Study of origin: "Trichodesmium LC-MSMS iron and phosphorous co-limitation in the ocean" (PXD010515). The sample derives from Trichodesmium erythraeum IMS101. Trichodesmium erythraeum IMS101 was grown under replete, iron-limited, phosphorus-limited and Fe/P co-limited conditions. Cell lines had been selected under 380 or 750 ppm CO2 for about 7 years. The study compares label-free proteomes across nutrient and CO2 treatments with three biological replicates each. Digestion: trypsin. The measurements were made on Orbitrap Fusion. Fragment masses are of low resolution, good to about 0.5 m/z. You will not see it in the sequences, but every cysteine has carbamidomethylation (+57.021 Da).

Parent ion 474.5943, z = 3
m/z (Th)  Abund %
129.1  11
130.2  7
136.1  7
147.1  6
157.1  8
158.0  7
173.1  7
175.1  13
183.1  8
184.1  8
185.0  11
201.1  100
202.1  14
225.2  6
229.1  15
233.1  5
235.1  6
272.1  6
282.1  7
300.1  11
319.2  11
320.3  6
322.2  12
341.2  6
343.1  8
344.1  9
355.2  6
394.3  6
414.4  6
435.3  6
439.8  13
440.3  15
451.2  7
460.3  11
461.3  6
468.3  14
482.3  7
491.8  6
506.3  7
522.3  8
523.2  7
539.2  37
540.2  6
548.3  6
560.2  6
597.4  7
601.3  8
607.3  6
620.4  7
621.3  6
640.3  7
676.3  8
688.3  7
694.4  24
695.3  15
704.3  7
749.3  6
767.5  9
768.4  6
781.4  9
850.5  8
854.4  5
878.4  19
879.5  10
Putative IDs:
  DLDLSPSPHSLLK | 99%
Molecular formula: C63H104N16O21 | Precursor mass error: +3.4 ppm | From protein: AB hydrolase-1 domain-containing protein (Tery_1665, Q114Y8) | Protein positions: 150-162 | Observed mass: 1420.761 Da
Assigned peaks: a2 201.1 | y6 694.4 | y8 878.4 | b2 229.1 | y8++ 439.8 | y1-H2O 129.1 | y4 460.3 | y8 iso1 879.5 | y7 781.4 | b3 344.1 | y3-H2O 355.2 | y1 147.1